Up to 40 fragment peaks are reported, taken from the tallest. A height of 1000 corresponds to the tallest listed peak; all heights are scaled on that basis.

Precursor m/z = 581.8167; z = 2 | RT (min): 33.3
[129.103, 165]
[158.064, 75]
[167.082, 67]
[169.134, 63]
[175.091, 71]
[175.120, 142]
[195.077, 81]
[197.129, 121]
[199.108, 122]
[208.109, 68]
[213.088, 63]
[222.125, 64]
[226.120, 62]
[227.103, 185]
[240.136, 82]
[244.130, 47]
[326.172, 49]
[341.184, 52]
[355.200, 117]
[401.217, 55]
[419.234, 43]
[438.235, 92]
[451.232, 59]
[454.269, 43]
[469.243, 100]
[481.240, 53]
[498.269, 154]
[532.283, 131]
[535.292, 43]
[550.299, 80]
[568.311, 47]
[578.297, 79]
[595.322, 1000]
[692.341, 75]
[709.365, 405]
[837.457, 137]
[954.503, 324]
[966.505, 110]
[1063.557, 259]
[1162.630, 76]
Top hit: VPEKNPPPER, probability 0.99
Mods: none | Chemical formula: C51H83N15O16 | Monoisotopic mass: 1161.6142 Da | Mass error: +4.0 ppm | Matched intensity: 72% | Protein: Tyrosine-protein kinase BTK (BTK, Q06187) | Protein positions: 68-77 | Residues whose order the peaks leave open: P8-E9
Marked peaks:
| m/z | ion |
|---|---|
| 169.134 | a2 |
| 175.120 | y1 |
| 197.129 | b2 |
| 199.108 | PE-CO internal |
| 227.103 | PE internal |
| 326.172 | b3 |
| 355.200 | PEK internal |
| 401.217 | y3 |
| 419.234 | y7^2 |
| 454.269 | b4 |
| 469.243 | PEKN internal |
| 481.240 | y4-NH3 |
| 498.269 | y4 |
| 532.283 | y9^2 |
| 550.299 | b5-H2O |
| 568.311 | b5 |
| 578.297 | y5-NH3 |
| 595.322 | y5 |
| 692.341 | y6-NH3 |
| 709.365 | y6 |
| 837.457 | y7 |
| 966.505 | y8 |
| 1063.557 | y9 |
| 1162.630 | prec |

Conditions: Sample: Homo sapiens. Fragmented by HCD.